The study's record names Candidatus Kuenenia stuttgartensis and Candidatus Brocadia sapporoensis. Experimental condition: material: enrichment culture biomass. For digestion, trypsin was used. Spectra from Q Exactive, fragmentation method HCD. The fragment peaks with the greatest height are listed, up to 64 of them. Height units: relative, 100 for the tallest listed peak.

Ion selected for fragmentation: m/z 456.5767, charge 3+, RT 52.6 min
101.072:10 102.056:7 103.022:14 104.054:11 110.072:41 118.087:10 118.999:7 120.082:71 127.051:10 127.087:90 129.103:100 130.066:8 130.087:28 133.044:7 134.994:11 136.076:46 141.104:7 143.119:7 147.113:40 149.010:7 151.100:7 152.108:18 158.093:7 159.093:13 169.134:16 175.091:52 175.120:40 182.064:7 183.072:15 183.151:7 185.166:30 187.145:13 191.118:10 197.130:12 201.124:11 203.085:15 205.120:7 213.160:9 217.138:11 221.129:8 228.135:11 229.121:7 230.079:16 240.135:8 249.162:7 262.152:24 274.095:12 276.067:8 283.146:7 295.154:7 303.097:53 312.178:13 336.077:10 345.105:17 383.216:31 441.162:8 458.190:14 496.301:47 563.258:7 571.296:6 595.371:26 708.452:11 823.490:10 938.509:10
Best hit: AMINDDLVIAHR, 99%
Modified residues: none
Precursor mass error: +4.1 ppm
Intensity explained: 28%
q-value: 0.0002
Source protein: Pyruvate:ferredoxin (Flavodoxin) oxidoreductase (nifJ, Q1Q552)
Species: Kuenenia stuttgartiensis
Measured neutral mass: 1366.708 Da
Stretches of unproven order: A1-M2, I3-N4
Explained peaks:
| m/z | ion |
|---|---|
| 175.091 | a(2) |
| 496.301 | y(4) |
| 110.072 | Imm-H |
| 175.120 | y(1) |
| 383.216 | y(3) |
| 595.371 | y(5) |
| 345.105 | NDD internal |
| 203.085 | b(2) |
| 458.190 | INDD internal |
| 312.178 | y(2) |
| 708.452 | y(6) |
| 104.054 | Imm-M |
| 938.509 | y(8) |
| 158.093 | y(1)-NH3 |
| 295.154 | y(2)-NH3 |